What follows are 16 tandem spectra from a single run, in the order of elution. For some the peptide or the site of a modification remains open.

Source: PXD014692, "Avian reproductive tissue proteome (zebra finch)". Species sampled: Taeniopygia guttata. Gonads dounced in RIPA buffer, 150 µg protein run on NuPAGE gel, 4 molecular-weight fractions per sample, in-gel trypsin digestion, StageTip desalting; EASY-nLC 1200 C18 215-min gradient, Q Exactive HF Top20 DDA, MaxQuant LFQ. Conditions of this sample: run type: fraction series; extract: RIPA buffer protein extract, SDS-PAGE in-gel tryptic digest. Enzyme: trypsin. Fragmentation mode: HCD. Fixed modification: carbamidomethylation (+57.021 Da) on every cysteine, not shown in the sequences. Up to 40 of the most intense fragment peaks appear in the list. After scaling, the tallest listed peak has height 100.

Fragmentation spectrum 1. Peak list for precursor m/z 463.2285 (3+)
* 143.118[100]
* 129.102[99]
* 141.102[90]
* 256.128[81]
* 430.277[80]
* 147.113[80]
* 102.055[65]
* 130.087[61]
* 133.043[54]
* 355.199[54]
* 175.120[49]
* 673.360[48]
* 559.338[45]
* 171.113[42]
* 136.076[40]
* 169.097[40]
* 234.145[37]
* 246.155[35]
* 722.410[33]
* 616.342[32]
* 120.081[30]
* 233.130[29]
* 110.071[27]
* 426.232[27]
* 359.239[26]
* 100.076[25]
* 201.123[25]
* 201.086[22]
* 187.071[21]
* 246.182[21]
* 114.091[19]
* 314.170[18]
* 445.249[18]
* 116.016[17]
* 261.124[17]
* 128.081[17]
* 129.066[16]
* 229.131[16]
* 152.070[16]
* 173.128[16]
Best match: (+42.01)-VNVAECGGEALAR (confidence 90%)
Modifications: acetylation on the N-terminus
Bond coverage: 9 of 12
Marked peaks:
m/z 175.120: y1
m/z 246.155: y2
m/z 359.239: y3
m/z 430.277: y4
m/z 616.342: y6
m/z 673.360: y7
m/z 256.128: b2
m/z 355.199: b3
m/z 426.232: b4
m/z 229.131: y2-17
m/z 114.091: a1
m/z 314.170: internal EAL
m/z 102.055: immonium E
m/z 133.043: immonium C(cam)

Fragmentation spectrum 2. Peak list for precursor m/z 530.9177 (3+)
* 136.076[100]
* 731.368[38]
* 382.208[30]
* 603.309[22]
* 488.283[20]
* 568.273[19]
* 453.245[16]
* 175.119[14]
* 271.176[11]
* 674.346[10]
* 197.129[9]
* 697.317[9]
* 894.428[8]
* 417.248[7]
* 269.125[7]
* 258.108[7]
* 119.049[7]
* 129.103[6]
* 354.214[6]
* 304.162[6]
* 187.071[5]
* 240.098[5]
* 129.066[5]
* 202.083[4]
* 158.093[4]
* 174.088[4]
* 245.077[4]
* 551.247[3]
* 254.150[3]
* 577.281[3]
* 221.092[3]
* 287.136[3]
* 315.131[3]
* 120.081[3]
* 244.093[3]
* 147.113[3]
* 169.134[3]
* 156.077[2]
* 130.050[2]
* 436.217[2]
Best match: (+26.02)-IGGQADEYGADALER (confidence 85%)
Modifications: an acetaldehyde adduct on the N-terminus
Bond coverage: 13 of 14
Marked peaks:
m/z 175.119: y1
m/z 304.162: y2
m/z 417.248: y3
m/z 488.283: y4
m/z 603.309: y5
m/z 674.346: y6
m/z 731.368: y7
m/z 894.428: y8
m/z 197.129: b2
m/z 254.150: b3
m/z 382.208: b4
m/z 453.245: b5
m/z 568.273: b6
m/z 697.317: b7
m/z 158.093: y1-17
m/z 287.136: y2-17
m/z 436.217: b5-17
m/z 551.247: b6-17
m/z 169.134: a2
m/z 354.214: a4
m/z 129.066: internal GA
m/z 187.071: internal AD
m/z 221.092: internal YG
m/z 244.093: internal GAD
m/z 245.077: internal DE
m/z 258.108: internal ADA
m/z 315.131: internal QAD
m/z 136.076: immonium Y

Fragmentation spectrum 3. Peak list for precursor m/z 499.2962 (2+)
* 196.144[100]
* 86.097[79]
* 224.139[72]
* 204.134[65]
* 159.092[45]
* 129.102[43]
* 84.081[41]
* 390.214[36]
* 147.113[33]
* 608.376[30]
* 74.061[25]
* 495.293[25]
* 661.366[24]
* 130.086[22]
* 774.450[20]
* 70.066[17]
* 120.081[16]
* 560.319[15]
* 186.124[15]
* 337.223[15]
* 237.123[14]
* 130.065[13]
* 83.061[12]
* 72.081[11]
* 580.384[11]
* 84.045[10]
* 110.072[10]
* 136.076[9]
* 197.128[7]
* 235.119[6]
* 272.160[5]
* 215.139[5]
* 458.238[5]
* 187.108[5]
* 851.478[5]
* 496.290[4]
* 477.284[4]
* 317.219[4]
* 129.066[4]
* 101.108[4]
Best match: unidentified

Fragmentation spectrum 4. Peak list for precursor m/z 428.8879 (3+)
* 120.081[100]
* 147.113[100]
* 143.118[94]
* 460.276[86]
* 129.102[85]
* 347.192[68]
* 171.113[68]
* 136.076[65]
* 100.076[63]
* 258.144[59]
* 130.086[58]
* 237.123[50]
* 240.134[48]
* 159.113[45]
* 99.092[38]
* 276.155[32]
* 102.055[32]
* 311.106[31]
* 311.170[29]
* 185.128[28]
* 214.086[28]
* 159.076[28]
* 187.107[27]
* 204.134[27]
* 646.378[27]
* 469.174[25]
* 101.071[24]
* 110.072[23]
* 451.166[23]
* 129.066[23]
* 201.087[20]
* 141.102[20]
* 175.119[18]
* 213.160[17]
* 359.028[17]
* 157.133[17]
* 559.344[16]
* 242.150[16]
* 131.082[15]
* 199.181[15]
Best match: FM(+31.99)SAVASVLAEK (confidence 90%)
Modifications: dioxidation on M2
Bond coverage: 8 of 11
Marked peaks:
m/z 147.113: y1
m/z 276.155: y2
m/z 347.192: y3
m/z 460.276: y4
m/z 559.344: y5
m/z 646.378: y6
m/z 311.106: b2
m/z 469.174: b4
m/z 129.102: y1-18
m/z 130.086: y1-17
m/z 258.144: y2-18
m/z 451.166: b4-18
m/z 242.150: internal AVA
m/z 102.055: immonium E
m/z 120.081: immonium F

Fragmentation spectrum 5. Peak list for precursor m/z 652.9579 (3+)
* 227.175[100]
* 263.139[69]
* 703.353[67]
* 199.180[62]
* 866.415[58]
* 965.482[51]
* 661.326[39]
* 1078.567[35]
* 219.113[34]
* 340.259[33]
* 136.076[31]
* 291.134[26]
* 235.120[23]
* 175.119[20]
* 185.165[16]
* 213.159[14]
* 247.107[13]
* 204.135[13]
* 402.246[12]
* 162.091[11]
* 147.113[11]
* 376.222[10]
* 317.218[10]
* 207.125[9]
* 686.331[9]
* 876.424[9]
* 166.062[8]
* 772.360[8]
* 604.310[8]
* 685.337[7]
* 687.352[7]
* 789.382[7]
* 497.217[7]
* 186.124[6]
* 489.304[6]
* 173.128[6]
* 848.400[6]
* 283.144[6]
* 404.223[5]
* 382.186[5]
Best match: (+26.02)-TYFPHFDM(+15.99)SQGSDQVR (confidence 35%)
Marked peaks:
m/z 175.119: y1
m/z 402.246: y3
m/z 604.310: y5
m/z 661.326: y6
m/z 789.382: y7
m/z 876.424: y8
m/z 291.134: b2
m/z 772.360: y7-17
m/z 263.139: a2
m/z 382.186: internal FPH
m/z 497.217: internal PHFD
m/z 136.076: immonium Y

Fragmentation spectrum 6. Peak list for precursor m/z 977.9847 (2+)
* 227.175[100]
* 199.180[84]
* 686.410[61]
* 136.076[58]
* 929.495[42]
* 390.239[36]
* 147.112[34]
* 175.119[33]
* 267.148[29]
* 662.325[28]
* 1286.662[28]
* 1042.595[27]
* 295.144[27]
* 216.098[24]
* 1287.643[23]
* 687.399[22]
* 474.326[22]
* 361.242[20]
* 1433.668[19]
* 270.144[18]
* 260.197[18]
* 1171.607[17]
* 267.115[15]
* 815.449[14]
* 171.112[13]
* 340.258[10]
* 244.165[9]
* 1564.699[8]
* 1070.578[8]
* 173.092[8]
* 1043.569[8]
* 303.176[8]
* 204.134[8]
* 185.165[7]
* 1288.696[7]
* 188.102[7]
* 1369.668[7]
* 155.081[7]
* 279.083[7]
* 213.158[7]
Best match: ILYMM(+15.99)DEINEPDLTLK isolated at M+1 (confidence 98%)
Modifications: oxidation on M5
Bond coverage: 13 of 15
Marked peaks:
m/z 147.112: y1
m/z 260.197: y2
m/z 361.242: y3
m/z 474.326: y4
m/z 686.410: y6
m/z 815.449: y7
m/z 929.495: y8
m/z 1042.595: y9
m/z 1171.607: y10
m/z 1286.662: y11
m/z 1433.668: y12
m/z 1564.699: y13
m/z 227.175: b2
m/z 390.239: b3
m/z 199.180: a2
m/z 279.083: internal MM(+15.99)
m/z 136.076: immonium Y

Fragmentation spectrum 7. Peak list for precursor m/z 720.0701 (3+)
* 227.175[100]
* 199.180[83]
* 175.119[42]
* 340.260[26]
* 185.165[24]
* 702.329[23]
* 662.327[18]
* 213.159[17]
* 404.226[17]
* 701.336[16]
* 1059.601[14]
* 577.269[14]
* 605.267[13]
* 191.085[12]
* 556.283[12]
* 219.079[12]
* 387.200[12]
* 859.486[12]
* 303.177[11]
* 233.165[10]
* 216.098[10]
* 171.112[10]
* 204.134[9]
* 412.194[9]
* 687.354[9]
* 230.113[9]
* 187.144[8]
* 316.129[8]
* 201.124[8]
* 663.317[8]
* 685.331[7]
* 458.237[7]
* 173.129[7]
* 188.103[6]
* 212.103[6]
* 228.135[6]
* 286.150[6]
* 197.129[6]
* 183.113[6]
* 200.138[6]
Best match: M(+15.99)AGVAKPNVTISINGDVITIK isolated at M+1 (confidence 50%)
Marked peaks:
m/z 859.486: y8
m/z 1059.601: y10
m/z 219.079: b2
m/z 212.103: b3-64
m/z 556.283: b6-18
m/z 191.085: a2

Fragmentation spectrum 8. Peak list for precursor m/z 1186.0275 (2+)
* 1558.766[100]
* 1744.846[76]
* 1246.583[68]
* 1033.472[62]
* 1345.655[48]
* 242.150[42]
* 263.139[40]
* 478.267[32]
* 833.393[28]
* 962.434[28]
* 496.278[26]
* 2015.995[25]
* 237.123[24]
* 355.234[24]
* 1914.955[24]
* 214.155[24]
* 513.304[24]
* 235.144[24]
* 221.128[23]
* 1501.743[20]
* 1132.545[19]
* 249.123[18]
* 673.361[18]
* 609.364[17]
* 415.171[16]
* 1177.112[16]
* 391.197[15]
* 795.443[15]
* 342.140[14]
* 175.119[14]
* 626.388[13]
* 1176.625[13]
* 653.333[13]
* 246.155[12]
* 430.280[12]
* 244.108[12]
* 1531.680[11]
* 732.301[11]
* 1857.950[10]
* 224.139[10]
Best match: VYINYFDM(+15.99)NAANVGWNGSTFA isolated at M+1 (confidence 35%); alternatively VYINYFDM(+15.99)NAANVGWN(+0.98)GSTFA (confidence 25%)
Marked peaks for the first candidate:
m/z 237.123: y2
m/z 263.139: b2
m/z 653.333: b5
m/z 1531.680: b13
m/z 235.144: a2

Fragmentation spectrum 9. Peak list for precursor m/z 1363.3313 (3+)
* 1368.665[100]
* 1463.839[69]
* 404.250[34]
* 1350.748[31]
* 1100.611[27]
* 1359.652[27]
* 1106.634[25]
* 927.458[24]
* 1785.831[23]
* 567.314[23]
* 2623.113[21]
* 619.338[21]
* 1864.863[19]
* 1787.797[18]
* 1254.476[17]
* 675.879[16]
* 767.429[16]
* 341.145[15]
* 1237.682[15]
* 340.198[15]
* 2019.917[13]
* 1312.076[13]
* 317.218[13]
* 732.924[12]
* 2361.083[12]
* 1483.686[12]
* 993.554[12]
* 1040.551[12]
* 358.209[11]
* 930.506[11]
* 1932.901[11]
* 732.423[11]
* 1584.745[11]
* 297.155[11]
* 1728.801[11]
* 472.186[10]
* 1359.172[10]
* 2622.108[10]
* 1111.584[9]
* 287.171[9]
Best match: ATGKPAQYIAVHIIPDQ(+0.98)MMSFGGSTDPCALCSLYSIGK isolated at M+2 (confidence 70%); alternatively ATGKPAQYIAVHIIPDQMMSFGGSTDPCALCSLYSIGK isolated at M+3 (confidence 20%)
Marked peaks for the first candidate:
m/z 317.218: y3
m/z 404.250: y4
m/z 567.314: y5
m/z 767.429: y7
m/z 927.458: y8
m/z 1040.551: y9
m/z 1111.584: y10
m/z 1368.665: y12
m/z 1483.686: y13
m/z 1584.745: y14
m/z 1728.801: y16
m/z 1785.831: y17
m/z 1932.901: y18
m/z 2019.917: y19
m/z 2623.113: y24
m/z 1312.076: y24(2+)
m/z 1864.863: y34(2+)
m/z 358.209: b4
m/z 930.506: b9
m/z 1100.611: b11
m/z 1237.682: b12
m/z 619.338: b12(2+)
m/z 1350.748: b13
m/z 675.879: b13(2+)
m/z 1463.839: b14
m/z 732.423: b14(2+)
m/z 1359.652: b26(2+)
m/z 340.198: b4-18
m/z 287.171: internal TGK
m/z 297.155: internal PAQ
m/z 732.924: b14(2+) isotope

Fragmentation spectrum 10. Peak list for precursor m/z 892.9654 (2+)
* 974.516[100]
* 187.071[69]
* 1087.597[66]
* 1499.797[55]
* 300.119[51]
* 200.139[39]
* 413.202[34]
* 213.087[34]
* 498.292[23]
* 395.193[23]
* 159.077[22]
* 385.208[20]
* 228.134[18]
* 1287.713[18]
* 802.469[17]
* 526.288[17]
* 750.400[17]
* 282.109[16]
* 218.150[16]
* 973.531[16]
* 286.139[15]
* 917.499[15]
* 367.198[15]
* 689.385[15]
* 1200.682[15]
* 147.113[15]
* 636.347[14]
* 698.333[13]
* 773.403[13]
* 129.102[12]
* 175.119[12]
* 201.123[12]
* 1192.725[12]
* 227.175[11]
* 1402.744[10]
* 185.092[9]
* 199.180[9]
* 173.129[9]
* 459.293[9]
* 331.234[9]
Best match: DAVPDSLLGDLTQ(+0.98)QLAK (confidence 95%)
Modifications: deamidation on Q13
Bond coverage: 14 of 16
Marked peaks:
m/z 147.113: y1
m/z 218.150: y2
m/z 331.234: y3
m/z 459.293: y4
m/z 689.385: y6
m/z 802.469: y7
m/z 917.499: y8
m/z 974.516: y9
m/z 1087.597: y10
m/z 1200.682: y11
m/z 1287.713: y12
m/z 1402.744: y13
m/z 1499.797: y14
m/z 750.400: y14(2+)
m/z 187.071: b2
m/z 286.139: b3
m/z 698.333: b7
m/z 129.102: y1-18
m/z 200.139: y2-18
m/z 201.123: y2-17
m/z 159.077: a2
m/z 185.092: internal PD-28
m/z 199.180: internal LL-28
m/z 213.087: internal PD
m/z 227.175: internal LL
m/z 282.109: internal PDS-18
m/z 300.119: internal PDS
m/z 413.202: internal PDSL
m/z 526.288: internal PDSLL

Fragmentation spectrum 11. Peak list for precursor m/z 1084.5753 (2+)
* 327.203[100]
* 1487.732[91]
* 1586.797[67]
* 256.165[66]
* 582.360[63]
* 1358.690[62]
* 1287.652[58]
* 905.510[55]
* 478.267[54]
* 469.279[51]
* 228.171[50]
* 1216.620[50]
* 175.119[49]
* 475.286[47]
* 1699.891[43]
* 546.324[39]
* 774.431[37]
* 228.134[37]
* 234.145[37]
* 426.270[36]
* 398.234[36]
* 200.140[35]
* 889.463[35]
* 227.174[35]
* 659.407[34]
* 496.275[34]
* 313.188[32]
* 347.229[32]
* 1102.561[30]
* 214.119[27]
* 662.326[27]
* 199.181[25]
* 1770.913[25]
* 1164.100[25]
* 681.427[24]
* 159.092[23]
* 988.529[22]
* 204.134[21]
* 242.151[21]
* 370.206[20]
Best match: K(+27.99)VAAALVEAANNVDDLAGALSK (confidence 50%); alternatively (+27.99)-KVAAALVEAANNVDDLAGALSK (confidence 40%)
Marked peaks for the first candidate:
m/z 234.145: y2
m/z 347.229: y3
m/z 475.286: y5
m/z 546.324: y6
m/z 659.407: y7
m/z 774.431: y8
m/z 889.463: y9
m/z 988.529: y10
m/z 1102.561: y11
m/z 1216.620: y12
m/z 1287.652: y13
m/z 1358.690: y14
m/z 1487.732: y15
m/z 1586.797: y16
m/z 1699.891: y17
m/z 1770.913: y18
m/z 256.165: b2
m/z 327.203: b3
m/z 398.234: b4
m/z 469.279: b5
m/z 582.360: b6
m/z 681.427: b7
m/z 228.171: a2
m/z 214.119: internal NV
m/z 242.151: internal VAA
m/z 313.188: internal VAAA

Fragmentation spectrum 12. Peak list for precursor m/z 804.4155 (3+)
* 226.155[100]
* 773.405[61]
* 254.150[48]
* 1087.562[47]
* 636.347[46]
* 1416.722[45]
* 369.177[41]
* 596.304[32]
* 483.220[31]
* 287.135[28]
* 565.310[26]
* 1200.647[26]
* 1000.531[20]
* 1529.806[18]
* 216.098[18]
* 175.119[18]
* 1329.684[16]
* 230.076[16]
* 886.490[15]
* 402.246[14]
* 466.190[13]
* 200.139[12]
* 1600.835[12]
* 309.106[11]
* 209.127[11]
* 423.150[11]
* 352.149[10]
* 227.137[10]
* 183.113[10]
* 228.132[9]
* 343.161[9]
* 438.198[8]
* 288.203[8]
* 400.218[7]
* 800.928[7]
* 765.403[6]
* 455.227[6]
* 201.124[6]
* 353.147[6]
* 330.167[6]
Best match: (+26.02)-NLDNLSQALSELSNLHAYNLR (confidence 85%)
Modifications: an acetaldehyde adduct on the N-terminus
Bond coverage: 18 of 20
Marked peaks:
m/z 175.119: y1
m/z 288.203: y2
m/z 402.246: y3
m/z 565.310: y4
m/z 636.347: y5
m/z 773.405: y6
m/z 886.490: y7
m/z 1000.531: y8
m/z 1087.562: y9
m/z 1200.647: y10
m/z 1329.684: y11
m/z 1416.722: y12
m/z 1529.806: y13
m/z 765.403: y13(2+)
m/z 1600.835: y14
m/z 800.928: y14(2+)
m/z 254.150: b2
m/z 369.177: b3
m/z 483.220: b4
m/z 596.304: b5
m/z 352.149: b3-17
m/z 466.190: b4-17
m/z 226.155: a2
m/z 455.227: a4
m/z 183.113: internal LS-18
m/z 200.139: internal NL-28
m/z 201.124: internal LS
m/z 216.098: internal SQ
m/z 228.132: internal NL
m/z 230.076: internal DN
m/z 287.135: internal SQA
m/z 330.167: internal LSE
m/z 343.161: internal LDN
m/z 400.218: internal LSQA

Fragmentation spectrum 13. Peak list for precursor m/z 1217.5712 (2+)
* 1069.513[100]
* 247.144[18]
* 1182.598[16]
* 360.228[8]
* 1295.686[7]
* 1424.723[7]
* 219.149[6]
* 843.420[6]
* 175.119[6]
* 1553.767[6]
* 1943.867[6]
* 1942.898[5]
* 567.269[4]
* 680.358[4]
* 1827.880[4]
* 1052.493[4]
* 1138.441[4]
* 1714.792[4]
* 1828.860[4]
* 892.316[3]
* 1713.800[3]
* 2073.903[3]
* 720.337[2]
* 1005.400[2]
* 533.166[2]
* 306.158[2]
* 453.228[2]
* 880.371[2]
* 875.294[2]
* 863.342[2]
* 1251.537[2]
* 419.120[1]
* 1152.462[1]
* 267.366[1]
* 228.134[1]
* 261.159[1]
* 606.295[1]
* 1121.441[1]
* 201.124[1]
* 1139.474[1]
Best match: VFIMDNCEELIPEYLNFMR isolated at M+1 (confidence 99%)
Modifications: only the fixed ones
Bond coverage: 15 of 18
Marked peaks:
m/z 175.119: y1
m/z 306.158: y2
m/z 453.228: y3
m/z 567.269: y4
m/z 680.358: y5
m/z 843.420: y6
m/z 1069.513: y8
m/z 1182.598: y9
m/z 1295.686: y10
m/z 1424.723: y11
m/z 1553.767: y12
m/z 1713.800: y13
m/z 2073.903: y16
m/z 247.144: b2
m/z 360.228: b3
m/z 606.295: b5
m/z 720.337: b6
m/z 880.371: b7
m/z 1251.537: b10
m/z 1052.493: y8-17
m/z 863.342: b7-17
m/z 219.149: a2
m/z 228.134: internal LN
m/z 261.159: internal FI
m/z 419.120: internal CEE
m/z 533.166: internal NCEE
m/z 1714.792: y13 isotope

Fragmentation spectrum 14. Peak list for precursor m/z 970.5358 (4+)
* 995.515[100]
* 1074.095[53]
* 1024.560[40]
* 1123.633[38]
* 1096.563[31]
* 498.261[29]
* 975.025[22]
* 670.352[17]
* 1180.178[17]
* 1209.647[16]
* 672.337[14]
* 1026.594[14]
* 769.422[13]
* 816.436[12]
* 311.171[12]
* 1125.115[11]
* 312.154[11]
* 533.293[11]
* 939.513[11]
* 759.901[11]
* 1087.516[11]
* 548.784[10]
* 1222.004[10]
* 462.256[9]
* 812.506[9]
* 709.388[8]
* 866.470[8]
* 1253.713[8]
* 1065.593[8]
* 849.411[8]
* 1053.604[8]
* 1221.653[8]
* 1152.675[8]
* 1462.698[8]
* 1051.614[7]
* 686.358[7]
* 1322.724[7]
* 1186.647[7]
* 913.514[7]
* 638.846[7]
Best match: VDPVNFKLLGQCFLVVVATRNPSLLTPEVHASLDK isolated at M+2 (confidence 99%)
Modifications: only the fixed ones
Bond coverage: 19 of 34
Marked peaks:
m/z 462.256: y4
m/z 533.293: y5
m/z 670.352: y6
m/z 769.422: y7
m/z 995.515: y9
m/z 498.261: y9(2+)
m/z 1096.563: y10
m/z 548.784: y10(2+)
m/z 1209.647: y11
m/z 1322.724: y12
m/z 939.513: y17(2+)
m/z 975.025: y18(2+)
m/z 1024.560: y19(2+)
m/z 1074.095: y20(2+)
m/z 1123.633: y21(2+)
m/z 1180.178: y22(2+)
m/z 1253.713: y23(2+)
m/z 312.154: b3
m/z 672.337: b6
m/z 913.514: b8
m/z 1026.594: b9
m/z 686.358: b12(2+)
m/z 759.901: b13(2+)
m/z 816.436: b14(2+)
m/z 311.171: internal PVN

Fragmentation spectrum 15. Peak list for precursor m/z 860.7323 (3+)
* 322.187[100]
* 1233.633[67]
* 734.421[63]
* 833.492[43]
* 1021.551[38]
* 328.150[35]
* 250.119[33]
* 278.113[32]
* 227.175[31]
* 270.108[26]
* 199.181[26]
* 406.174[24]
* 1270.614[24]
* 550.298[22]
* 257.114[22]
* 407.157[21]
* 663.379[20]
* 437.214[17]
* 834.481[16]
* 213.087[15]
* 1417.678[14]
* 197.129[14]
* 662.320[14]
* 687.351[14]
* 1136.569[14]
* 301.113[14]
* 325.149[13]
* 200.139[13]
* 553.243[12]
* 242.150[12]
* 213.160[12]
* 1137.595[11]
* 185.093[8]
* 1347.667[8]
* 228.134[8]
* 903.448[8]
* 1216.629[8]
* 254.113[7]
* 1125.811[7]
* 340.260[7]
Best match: NYQFFVGEN(+0.98)MNPDGMVALLDFR isolated at M+2 (confidence 65%); alternatively NYQFFVGENMNPDGMVALLDFR isolated at M+3 (confidence 20%); alternatively NYQFFVGENMN(+0.98)PDGMVALLDFR isolated at M+2 (confidence 5%)
Marked peaks for the first candidate:
m/z 322.187: y2
m/z 437.214: y3
m/z 550.298: y4
m/z 663.379: y5
m/z 734.421: y6
m/z 833.492: y7
m/z 1021.551: y9
m/z 1136.569: y10
m/z 1233.633: y11
m/z 1347.667: y12
m/z 278.113: b2
m/z 406.174: b3
m/z 553.243: b4
m/z 250.119: a2
m/z 185.093: internal PD-28
m/z 199.181: internal LL-28
m/z 213.087: internal PD
m/z 227.175: internal LL
m/z 270.108: internal PDG

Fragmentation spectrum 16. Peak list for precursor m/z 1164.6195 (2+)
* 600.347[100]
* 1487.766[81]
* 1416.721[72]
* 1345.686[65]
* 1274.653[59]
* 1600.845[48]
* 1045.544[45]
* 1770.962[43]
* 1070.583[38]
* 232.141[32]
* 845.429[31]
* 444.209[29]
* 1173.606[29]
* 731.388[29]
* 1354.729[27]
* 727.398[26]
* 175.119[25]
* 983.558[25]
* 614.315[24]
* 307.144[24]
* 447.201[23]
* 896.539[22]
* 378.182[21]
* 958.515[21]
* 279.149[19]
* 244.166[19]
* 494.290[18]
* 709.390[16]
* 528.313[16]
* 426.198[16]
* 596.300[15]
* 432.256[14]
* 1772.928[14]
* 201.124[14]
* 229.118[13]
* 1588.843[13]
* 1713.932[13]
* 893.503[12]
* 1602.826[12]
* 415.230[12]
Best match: DLSAGIGLLAAATQSLNMPASLGR isolated at M+1 (confidence 99%)
Modifications: none
Bond coverage: 18 of 23
Marked peaks:
m/z 175.119: y1
m/z 232.141: y2
m/z 432.256: y4
m/z 600.347: y6
m/z 731.388: y7
m/z 845.429: y8
m/z 958.515: y9
m/z 1045.544: y10
m/z 1173.606: y11
m/z 1274.653: y12
m/z 1345.686: y13
m/z 1416.721: y14
m/z 1487.766: y15
m/z 1600.845: y16
m/z 1713.932: y17
m/z 1770.962: y18
m/z 229.118: b2
m/z 444.209: b5
m/z 614.315: b7
m/z 727.398: b8
m/z 415.230: y4-17
m/z 426.198: b5-18
m/z 596.300: b7-18
m/z 709.390: b8-18
m/z 893.503: b10-18
m/z 201.124: a2